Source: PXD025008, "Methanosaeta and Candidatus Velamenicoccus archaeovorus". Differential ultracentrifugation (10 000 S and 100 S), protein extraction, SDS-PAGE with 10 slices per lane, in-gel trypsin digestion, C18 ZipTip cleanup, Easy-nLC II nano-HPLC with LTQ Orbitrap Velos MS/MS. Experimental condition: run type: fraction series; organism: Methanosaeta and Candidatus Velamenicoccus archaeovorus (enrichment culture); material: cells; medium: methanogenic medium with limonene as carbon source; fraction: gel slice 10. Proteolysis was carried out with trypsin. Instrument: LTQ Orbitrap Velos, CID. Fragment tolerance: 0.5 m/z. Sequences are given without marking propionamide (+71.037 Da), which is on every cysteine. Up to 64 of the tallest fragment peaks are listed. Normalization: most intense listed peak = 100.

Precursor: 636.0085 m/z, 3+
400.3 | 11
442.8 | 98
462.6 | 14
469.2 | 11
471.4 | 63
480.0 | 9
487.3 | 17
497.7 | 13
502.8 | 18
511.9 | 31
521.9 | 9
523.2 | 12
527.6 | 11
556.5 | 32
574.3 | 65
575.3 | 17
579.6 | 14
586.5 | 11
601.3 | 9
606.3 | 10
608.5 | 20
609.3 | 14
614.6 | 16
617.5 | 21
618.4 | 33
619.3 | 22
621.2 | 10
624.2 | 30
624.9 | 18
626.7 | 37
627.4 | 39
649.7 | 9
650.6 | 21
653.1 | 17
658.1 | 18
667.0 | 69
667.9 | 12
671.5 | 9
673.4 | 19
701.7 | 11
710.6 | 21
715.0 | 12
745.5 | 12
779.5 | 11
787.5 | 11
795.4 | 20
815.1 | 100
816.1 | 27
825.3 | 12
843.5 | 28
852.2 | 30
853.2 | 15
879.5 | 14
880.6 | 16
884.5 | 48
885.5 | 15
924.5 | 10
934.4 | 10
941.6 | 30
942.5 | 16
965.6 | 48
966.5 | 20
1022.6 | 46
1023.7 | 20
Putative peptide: KLYGM[Oxidation]SVGLGPNVSSPVGK (almost certain, 99%)
Chemical formula: C84H140N22O26S
Precursor error: +0.4 ppm
Matched intensity: 52%
Backbone bonds with an ion: 9 of 18
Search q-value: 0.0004
Assignments:
y9^2: 442.8
b13^2: 667.0
y6: 574.3
y10^2: 471.4
b9: 965.6
y9: 884.5
b10: 1022.6
y12^2: 556.5
b10^2: 511.9
b17^2: 852.2
y10: 941.6
b12^2: 617.5
b14^2: 710.6
b10 13C: 1023.7
b7: 795.4
b9 13C: 966.5
y7: 673.4
y6 13C: 575.3
y5: 487.3
b18^2 or y18-18^2: 880.6
y10 13C: 942.5
y9 13C: 885.5
y8: 787.5
y4: 400.3